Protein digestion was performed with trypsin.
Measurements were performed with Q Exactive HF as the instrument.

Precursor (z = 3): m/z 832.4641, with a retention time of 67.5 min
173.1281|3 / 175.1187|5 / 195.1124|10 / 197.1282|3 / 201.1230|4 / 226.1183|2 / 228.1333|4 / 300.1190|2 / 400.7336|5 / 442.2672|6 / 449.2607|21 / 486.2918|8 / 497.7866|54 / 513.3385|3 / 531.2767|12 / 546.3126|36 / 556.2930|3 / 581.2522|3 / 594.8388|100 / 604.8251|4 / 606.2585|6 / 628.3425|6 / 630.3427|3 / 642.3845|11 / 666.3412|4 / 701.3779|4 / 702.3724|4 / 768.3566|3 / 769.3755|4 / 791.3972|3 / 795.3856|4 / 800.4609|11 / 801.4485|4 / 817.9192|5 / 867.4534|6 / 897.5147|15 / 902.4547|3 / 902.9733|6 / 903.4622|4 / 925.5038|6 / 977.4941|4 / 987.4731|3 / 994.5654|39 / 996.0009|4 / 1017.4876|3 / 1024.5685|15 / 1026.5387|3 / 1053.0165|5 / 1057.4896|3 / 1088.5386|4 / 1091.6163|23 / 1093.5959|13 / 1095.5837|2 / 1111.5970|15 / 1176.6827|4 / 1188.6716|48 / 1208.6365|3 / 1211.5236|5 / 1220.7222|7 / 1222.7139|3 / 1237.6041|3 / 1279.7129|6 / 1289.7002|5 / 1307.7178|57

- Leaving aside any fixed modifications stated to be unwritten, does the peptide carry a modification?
  No reportable modification.

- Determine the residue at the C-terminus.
  R, that is, arginine.

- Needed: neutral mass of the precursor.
  2494.370 Da, from (m/z − 1.00728) × 3.

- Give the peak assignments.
  - 173.1281: int(TV-CO)
- 175.1187: y1
- 195.1124: int(PP)
- 197.1282: int(PV)
- 201.1230: int(TV)
- 400.7336: y7²⁺
- 442.2672: int(LSQL)
- 449.2607: y8²⁺
- 497.7866: y9²⁺
- 513.3385: b5
- 546.3126: y10²⁺
- 594.8388: y11²⁺
- 604.8251: b12²⁺
- 642.3845: b6
- 800.4609: y7
- 897.5147: y8
- 925.5038: b9
- 994.5654: y9
- 1024.5685: b10
- 1091.6163: y10
- 1093.5959: b11-H2O
- 1095.5837: b22-H2O²⁺
- 1111.5970: b11
- 1188.6716: y11
- 1289.7002: b13-H2O
- 1307.7178: b13

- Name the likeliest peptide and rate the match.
  KAITVEPEGVSPVPPPPPSLSQLR
Confidence: 0.99
Other contenders: none

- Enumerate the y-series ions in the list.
  y1, y7, y8, y9, y10 and y11.

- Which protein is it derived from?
  Vinculin (A0A7M7QK95), residues 754 to 777 (not unique: other genes encoding it, 8).

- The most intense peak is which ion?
  m/z 594.8388, ion y11²⁺, the last 11 residues (PPPPPSLSQLR), charge 2+.

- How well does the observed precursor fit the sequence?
  The theoretical value, m/z 832.4671, yields a relative error of -3.6 ppm.